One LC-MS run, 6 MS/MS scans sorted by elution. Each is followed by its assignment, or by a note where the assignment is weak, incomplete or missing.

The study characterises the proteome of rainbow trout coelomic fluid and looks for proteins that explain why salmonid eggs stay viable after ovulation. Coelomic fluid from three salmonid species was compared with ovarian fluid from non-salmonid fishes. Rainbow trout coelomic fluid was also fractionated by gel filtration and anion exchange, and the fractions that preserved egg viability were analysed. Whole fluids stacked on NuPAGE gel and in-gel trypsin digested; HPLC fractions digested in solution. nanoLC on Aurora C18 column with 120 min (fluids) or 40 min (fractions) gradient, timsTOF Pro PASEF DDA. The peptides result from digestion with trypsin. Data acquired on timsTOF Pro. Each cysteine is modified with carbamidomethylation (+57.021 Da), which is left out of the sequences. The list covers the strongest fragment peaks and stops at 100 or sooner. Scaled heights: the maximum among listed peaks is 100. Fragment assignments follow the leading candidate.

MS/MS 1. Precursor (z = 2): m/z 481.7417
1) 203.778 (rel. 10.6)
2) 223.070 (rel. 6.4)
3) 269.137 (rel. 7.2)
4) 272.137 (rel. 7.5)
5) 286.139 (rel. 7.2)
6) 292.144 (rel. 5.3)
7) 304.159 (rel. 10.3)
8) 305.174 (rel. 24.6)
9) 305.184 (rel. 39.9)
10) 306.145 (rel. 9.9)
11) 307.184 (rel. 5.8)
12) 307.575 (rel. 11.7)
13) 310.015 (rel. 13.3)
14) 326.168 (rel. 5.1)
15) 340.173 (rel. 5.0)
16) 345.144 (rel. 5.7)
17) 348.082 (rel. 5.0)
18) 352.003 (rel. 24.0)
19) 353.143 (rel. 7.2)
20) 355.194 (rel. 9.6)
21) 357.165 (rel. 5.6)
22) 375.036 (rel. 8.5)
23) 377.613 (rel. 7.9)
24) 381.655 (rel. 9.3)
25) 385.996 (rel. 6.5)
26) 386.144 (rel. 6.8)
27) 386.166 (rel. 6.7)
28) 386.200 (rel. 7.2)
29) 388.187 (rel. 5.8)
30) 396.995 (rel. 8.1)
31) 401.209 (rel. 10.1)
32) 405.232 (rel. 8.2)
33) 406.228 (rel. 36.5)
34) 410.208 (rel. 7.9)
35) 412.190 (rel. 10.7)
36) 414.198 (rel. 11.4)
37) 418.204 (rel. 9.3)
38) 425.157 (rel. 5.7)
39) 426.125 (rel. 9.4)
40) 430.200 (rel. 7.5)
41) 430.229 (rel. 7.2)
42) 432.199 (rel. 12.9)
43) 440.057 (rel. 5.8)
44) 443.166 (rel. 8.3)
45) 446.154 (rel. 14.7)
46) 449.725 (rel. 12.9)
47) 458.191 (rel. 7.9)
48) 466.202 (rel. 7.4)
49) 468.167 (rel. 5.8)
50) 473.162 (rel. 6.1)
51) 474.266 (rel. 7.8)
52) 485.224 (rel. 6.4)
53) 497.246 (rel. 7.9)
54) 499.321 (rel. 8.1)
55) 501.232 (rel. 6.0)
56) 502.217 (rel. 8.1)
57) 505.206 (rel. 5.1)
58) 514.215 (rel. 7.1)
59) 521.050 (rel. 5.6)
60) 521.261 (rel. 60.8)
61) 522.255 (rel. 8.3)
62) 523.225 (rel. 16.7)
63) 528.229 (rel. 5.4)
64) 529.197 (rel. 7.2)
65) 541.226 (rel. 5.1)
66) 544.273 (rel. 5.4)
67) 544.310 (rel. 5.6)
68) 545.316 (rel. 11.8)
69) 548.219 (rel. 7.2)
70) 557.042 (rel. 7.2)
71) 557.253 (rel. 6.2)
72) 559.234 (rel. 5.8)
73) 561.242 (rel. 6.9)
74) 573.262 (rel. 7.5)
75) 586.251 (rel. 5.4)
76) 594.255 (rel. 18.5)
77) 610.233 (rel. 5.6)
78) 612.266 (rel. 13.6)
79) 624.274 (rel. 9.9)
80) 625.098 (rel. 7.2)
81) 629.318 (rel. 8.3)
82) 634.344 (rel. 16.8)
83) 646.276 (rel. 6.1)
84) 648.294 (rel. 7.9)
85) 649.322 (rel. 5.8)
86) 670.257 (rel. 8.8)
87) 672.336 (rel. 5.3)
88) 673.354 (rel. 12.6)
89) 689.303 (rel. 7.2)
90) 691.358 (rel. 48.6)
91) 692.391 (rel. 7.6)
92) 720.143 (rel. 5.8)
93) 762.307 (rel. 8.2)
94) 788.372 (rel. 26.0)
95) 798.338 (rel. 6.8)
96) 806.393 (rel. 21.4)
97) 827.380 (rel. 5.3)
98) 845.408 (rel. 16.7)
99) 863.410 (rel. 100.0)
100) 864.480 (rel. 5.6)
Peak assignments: y3 +ASK 305.184; y4 +T 406.228; y5 +D 521.261; y6 +I 634.344; y7 +G 691.358; y8 +D 806.393; y9 +G 863.410; b6 557.253; y7-H2O 673.354; y8-H2O 788.372; y9-H2O 845.408; internal DGI 286.139
Putative peptide: VGDGIDTASK
Conf.: confident

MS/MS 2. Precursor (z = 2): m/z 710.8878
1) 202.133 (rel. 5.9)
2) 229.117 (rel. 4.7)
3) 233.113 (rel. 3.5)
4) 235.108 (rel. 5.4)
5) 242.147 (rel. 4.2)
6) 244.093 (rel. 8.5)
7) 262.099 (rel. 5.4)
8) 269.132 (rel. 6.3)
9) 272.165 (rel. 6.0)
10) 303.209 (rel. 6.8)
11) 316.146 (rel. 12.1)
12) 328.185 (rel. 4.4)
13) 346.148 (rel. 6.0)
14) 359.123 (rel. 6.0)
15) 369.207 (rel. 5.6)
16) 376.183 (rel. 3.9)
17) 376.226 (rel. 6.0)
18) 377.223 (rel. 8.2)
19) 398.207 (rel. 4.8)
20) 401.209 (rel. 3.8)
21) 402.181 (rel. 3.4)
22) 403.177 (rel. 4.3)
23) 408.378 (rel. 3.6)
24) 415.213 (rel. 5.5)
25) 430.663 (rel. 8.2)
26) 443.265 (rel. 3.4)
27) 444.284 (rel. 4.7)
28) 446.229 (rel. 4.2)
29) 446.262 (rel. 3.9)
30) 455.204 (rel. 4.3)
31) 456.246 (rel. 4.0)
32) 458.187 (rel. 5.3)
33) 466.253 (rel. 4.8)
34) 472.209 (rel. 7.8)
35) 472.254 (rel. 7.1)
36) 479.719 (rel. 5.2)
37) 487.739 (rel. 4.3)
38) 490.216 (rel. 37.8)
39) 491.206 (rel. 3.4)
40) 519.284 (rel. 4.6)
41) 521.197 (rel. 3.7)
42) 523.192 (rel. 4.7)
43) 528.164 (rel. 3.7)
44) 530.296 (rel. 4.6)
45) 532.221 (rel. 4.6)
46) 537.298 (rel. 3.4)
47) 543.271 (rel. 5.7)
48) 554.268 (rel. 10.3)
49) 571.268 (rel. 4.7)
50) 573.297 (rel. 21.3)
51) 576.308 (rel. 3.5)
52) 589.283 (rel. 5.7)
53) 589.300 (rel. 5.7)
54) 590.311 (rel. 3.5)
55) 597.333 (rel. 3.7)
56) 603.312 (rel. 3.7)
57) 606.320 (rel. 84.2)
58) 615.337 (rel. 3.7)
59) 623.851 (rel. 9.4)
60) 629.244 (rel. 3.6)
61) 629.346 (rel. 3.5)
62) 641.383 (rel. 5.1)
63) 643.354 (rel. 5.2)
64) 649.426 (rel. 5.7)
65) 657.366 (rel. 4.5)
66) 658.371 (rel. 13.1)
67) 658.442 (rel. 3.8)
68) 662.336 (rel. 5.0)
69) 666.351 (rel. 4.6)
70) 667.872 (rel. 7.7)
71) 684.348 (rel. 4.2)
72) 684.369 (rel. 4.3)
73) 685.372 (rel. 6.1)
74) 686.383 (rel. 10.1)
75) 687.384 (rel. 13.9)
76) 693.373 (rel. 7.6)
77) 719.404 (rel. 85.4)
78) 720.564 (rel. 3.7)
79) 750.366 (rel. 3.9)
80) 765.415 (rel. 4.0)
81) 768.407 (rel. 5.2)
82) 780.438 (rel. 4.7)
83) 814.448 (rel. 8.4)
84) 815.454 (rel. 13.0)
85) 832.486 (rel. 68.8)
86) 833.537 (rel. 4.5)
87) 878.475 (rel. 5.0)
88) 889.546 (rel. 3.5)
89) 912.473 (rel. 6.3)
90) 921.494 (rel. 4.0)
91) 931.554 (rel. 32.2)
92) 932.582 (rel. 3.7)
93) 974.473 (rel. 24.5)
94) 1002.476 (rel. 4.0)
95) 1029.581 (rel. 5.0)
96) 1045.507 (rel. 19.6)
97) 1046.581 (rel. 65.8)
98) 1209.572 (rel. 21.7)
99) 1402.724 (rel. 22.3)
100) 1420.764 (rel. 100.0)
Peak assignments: y2 +KR 303.209; y4 +SE 519.284; y5 +S 606.320; y6 +L 719.404; y7 +L 832.486; y8 +V 931.554; y9 +D 1046.581; y11 2+ +SL 623.851; b3 +SSS 262.099; b5 +LD 490.216; b6 +V 589.283; b8 +LL 815.454; y5-NH3 589.300; y11-NH3 2+ 615.337; y12-H2O 2+ 658.371; b3-H2O 244.093; b5-H2O 472.209; b6-H2O 571.268; b7-H2O 684.348; prec 1420.764; internal LD 229.117; internal LDV 328.185
Putative peptide: SSSLDVLLSSEKR
Conf.: confident
Probably mixed in: VLYACQLTAEPR [z=2] - y4 472.254; y5 573.297; y6 686.383; y8 974.473; y9 1045.507

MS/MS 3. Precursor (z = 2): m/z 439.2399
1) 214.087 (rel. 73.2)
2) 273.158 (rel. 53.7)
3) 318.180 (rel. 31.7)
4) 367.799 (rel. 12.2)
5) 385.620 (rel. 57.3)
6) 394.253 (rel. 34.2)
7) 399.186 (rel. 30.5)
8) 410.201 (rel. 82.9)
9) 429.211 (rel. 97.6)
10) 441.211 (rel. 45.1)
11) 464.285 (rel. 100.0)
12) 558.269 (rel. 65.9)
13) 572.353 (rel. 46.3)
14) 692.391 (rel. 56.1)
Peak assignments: y6 692.391; b4 429.211
Putative peptide: NAKDSSKK
Conf.: leaning

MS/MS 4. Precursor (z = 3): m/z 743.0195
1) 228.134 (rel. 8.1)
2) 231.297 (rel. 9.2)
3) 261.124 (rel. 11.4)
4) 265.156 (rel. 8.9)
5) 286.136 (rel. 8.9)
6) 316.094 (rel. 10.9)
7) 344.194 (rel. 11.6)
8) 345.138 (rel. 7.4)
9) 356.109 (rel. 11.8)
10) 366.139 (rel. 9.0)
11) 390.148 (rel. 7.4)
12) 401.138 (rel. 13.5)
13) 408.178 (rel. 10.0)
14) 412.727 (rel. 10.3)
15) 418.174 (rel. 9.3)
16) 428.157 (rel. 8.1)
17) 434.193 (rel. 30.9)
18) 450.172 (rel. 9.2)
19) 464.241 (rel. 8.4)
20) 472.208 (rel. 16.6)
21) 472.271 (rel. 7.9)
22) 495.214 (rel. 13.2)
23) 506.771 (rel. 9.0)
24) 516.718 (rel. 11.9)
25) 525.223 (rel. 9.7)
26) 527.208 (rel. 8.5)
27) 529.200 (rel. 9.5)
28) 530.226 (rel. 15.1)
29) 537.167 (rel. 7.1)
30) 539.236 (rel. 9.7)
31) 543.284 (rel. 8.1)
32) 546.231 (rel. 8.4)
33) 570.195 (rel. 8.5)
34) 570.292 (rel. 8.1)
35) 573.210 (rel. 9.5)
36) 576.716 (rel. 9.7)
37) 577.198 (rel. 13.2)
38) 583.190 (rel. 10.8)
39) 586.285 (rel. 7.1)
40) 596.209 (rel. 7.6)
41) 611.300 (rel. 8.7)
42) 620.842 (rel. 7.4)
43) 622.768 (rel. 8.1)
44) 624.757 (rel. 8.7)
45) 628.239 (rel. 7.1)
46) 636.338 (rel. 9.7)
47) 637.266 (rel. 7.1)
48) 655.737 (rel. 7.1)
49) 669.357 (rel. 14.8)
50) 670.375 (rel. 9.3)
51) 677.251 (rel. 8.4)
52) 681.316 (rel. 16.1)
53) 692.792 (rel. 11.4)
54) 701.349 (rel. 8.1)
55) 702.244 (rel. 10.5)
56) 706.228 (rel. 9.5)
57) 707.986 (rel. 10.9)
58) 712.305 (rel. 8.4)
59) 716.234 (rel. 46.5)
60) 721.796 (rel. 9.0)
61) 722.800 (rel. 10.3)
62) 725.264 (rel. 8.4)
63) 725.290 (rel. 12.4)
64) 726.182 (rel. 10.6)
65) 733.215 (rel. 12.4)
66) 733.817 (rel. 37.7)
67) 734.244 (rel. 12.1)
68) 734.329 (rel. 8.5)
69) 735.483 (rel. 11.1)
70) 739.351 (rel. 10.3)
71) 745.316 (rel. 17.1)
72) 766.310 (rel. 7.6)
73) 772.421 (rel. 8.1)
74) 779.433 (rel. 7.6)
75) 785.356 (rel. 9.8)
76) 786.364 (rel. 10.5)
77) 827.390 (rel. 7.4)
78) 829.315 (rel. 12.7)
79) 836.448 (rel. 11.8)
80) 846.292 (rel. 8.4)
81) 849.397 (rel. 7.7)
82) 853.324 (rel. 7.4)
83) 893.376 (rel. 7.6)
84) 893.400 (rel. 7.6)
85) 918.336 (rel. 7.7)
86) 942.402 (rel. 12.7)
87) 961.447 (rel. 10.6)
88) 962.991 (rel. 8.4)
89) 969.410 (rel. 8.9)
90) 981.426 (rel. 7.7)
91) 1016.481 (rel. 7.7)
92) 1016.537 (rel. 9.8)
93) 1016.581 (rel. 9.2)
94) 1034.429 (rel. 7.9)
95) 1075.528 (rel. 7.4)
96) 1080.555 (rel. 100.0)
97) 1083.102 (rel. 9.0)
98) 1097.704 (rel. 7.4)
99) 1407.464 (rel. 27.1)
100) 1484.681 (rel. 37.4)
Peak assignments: y4 570.292; y5 +V 669.357; y8 +PWQ 1080.555; y13 2+ 786.364; b8 785.356; y10-NH3 2+ 611.300; y16-NH3 2+ 942.402
Putative peptide: IVGGEEAEM[Oxidation]GSAPWQVM[Oxidation]LYK
Conf.: fairly confident

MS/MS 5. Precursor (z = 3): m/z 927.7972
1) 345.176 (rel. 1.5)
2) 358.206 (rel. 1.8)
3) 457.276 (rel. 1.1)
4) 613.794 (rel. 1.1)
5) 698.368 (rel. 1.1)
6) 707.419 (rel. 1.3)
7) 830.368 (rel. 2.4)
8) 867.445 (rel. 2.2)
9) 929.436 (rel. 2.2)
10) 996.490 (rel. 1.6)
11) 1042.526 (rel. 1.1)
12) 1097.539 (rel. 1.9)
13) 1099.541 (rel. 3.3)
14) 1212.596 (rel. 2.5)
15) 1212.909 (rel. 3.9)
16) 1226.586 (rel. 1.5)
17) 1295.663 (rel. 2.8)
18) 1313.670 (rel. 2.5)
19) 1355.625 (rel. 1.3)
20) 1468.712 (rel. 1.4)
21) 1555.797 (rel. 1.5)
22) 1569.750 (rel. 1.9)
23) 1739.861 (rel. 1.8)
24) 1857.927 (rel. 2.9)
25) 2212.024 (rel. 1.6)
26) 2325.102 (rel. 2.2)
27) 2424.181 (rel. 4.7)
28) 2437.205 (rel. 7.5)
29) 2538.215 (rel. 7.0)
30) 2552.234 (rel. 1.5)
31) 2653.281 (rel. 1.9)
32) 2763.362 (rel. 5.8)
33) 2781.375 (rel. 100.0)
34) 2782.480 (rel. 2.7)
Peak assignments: y3 +NPK 358.206; y4 +V 457.276; y6 +HI 707.419; y7 +C 867.445; y8 +E 996.490; y9 +T 1097.539; y10 +E 1226.586; y10 2+ 613.794; y11 +E 1355.625; y12 +L 1468.712; y13 +T 1569.750; y15 +GI 1739.861; y21 2437.205; y22 +D 2552.234; y23 +T 2653.281; b3 +KTD 345.176; b7 830.368; b8 +V 929.436; b9 +L 1042.526; b10 +G 1099.541; b12 +IT 1313.670; b14 +LE 1555.797; b19 2212.024; b20 +I 2325.102; b21 +V 2424.181; b21 2+ 1212.596; b22 +N 2538.215; b12-H2O 1295.663; prec 2781.375
Putative peptide: KTDPCEVVLGITLEETECHIVNPK
Conf.: fairly confident

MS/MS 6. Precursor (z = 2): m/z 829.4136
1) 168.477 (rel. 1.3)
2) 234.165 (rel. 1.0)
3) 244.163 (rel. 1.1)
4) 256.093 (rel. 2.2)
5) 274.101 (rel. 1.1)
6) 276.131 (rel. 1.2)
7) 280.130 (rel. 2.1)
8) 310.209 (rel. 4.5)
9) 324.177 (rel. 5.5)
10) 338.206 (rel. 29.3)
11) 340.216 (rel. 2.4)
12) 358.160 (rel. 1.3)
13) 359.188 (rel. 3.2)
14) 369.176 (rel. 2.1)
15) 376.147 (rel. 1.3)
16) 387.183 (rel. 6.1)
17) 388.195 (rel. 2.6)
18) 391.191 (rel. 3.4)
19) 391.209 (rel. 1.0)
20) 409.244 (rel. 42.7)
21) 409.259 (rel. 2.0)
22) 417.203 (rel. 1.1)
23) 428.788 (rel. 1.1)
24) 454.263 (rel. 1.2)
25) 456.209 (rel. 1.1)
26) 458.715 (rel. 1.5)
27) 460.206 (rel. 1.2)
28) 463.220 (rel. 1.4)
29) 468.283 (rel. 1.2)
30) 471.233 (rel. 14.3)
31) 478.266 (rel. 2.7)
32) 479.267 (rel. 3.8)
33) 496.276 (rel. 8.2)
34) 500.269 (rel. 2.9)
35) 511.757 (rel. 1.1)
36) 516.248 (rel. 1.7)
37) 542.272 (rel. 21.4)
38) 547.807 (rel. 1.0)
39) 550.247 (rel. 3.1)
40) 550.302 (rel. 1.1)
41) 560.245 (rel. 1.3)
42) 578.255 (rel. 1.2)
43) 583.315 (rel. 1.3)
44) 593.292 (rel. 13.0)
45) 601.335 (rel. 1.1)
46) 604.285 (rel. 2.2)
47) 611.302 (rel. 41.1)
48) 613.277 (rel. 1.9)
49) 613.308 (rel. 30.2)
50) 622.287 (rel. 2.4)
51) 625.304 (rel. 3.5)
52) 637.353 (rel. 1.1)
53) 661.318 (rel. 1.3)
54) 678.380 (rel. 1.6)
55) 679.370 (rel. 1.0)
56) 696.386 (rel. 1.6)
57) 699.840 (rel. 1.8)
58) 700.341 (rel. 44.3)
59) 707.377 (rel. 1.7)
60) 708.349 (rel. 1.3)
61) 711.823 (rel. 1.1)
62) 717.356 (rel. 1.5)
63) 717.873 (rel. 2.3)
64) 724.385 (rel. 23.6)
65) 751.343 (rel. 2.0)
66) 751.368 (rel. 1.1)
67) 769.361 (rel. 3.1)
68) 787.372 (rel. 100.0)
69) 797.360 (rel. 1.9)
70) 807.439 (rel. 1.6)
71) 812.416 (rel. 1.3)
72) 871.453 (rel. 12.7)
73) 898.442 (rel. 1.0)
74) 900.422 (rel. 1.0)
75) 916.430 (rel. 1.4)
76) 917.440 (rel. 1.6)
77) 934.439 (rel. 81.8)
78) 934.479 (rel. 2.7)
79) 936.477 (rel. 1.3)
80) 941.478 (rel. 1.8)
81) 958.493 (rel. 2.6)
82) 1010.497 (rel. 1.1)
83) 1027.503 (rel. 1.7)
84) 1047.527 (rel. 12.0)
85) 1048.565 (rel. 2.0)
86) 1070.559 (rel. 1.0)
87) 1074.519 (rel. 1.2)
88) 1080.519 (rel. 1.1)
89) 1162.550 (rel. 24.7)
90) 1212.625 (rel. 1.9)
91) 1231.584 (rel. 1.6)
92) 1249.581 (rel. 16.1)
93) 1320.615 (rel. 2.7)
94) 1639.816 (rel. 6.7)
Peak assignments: nothing assigned
Putative peptide: unknown